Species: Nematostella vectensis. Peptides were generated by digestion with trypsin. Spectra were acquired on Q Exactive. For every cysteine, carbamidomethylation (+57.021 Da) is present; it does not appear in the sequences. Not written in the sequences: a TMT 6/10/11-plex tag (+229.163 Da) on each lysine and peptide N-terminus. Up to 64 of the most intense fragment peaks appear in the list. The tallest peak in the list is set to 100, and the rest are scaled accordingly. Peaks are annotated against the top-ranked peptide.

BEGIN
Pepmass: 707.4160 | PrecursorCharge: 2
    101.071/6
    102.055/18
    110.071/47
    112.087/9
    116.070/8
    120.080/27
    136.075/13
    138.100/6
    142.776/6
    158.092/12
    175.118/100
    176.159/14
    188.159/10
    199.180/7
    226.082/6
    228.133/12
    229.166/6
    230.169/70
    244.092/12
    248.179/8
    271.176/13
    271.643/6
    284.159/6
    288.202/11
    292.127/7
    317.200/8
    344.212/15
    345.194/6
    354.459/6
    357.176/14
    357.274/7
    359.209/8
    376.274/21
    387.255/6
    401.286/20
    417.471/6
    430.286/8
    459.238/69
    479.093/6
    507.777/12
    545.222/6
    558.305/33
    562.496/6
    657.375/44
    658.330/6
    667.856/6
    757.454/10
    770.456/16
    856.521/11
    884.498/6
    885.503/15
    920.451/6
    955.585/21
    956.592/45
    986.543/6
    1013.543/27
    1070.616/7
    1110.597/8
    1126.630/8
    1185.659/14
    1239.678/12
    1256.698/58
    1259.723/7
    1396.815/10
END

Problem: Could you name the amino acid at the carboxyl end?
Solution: Arginine, i.e. R.

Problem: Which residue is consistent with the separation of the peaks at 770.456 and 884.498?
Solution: The gap amounts to 114.042; the matching residue is asparagine (N) at residue mass 114.043.

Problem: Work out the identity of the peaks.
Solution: imm E at 102.055; imm R-NH3 at 112.087; y1-NH3 at 158.092; y1 at 175.118; int. NE-H2O at 226.082; int. IN at 228.133; cleaved tag at 230.169; int. NE at 244.092; y2-NH3 at 271.176; y2 at 288.202; b1 at 344.212; int. INE at 357.176; y3 at 401.286; b2 at 459.238; b3 at 558.305; b4 at 657.375; y6 at 757.454; b5 at 770.456; y7 at 856.521; b6 at 884.498; y8 at 955.585; b7 at 1013.543; y9 at 1070.616; b8 at 1126.630

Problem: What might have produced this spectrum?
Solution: NDVVINELIR
Estimated confidence: confident
Also possible: -

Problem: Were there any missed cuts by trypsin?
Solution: No missed cleavages.

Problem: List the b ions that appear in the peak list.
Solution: b1, b2, b3, b4, b5, b6, b7 and b8.

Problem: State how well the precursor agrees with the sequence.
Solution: Compared with the calculated m/z (707.4168), the error amounts to -1.1 ppm.

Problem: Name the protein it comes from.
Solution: 26S proteasome non-ATPase regulatory subunit 7 (NEMVEDRAFT_v1g161920, A7RRK5), residues 106 to 115.